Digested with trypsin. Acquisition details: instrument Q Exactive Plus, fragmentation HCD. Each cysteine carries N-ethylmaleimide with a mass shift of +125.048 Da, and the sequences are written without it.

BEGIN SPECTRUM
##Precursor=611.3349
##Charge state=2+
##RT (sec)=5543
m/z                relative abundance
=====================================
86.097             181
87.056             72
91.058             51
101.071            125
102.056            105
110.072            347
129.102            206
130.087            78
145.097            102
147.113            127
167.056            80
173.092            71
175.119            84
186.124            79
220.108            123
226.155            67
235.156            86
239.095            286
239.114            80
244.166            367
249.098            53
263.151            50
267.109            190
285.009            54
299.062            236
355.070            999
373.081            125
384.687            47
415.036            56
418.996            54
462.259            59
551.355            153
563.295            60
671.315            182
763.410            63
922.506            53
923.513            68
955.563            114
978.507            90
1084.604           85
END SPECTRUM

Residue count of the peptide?
It has 10 residues.

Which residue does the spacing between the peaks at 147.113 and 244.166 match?
Gap: 97.053 | Match: proline (P) | Residue mass: 97.053

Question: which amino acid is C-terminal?
Lysine [K].

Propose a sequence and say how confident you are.
HEYIQPPIPK
How sure: almost certain
Other candidates: -

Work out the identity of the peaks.
Imm-L/I 86.097
Imm-Q 101.071
Imm-E 102.056
Imm-H 110.072
y1-H2O 129.102
y1-NH3 130.087
y1 147.113
y2-H2O 226.155
a2 239.114
y2 244.166
b2-H2O 249.098
b2 267.109
b6++ 384.687
y5 551.355
b5 671.315
y8 955.563
b8 978.507
y9 1084.604

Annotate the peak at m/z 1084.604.
The peak at m/z 1084.604 belongs to y9, i.e. the last 9 residues (EYIQPPIPK), charge 1+.

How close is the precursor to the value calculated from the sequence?
The calculated m/z comes out at 611.3350, for an error of -0.1 ppm.

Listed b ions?
b2, b5, b6 and b8.

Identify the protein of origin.
non-specific serine/threonine protein kinase (Tlk, B7Z126), residues 1426 to 1435 (other genes whose proteins hold it: 1).